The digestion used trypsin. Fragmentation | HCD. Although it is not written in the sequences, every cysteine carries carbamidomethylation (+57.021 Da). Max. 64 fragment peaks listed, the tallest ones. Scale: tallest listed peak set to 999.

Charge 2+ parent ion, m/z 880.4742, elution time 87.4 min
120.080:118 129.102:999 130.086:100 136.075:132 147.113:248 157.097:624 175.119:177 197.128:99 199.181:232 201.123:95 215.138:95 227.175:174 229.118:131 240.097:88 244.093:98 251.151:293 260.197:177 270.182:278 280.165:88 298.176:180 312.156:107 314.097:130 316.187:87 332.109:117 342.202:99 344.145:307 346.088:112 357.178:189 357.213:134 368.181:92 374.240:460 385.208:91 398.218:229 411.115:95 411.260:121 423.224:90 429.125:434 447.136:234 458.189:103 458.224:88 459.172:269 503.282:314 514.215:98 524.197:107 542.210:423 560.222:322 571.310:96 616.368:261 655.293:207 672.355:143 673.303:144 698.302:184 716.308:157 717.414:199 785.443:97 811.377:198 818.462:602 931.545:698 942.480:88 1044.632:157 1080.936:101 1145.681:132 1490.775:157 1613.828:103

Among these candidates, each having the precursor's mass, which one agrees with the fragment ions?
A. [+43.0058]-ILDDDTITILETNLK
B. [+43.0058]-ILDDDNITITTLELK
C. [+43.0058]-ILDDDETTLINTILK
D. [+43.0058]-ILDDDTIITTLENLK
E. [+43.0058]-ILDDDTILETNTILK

The answer is D, [+43.0058]-ILDDDTIITTLENLK. Totals of matched b and y ions: 13 for A, 8 for B, 8 for C, 16 for D and 13 for E.

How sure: confident
Peak identities: 129.102: a1; 931.545: y8; 157.097: b1; 818.462: y7; 374.240: y3; 503.282: y4; 344.145: internal-LDD; 270.182: b2; 459.172: internal-LDDD; 616.368: y5; 147.113: y1; 447.136: internal-DDDT; 199.181: internal-II-28; 717.414: y6; 811.377: b7-18; 357.178: internal-LEN; 698.302: b6-18; 298.176: internal-ITT-18; 260.197: y2; 227.175: internal-II; 1044.632: y9; 716.308: b6; 357.213: a3; 1145.681: y10; 229.118: internal-LD; 314.097: internal-DDT-18; 332.109: internal-DDT; 346.088: internal-DDD; 1613.828: b14; 130.086: y1-17; 197.128: internal-TI-18; 244.093: internal-EN; 215.138: internal-TI; 201.123: internal-LD-28; 385.208: b3; 942.480: b8; 458.224: internal-TLEN; 316.187: internal-ITT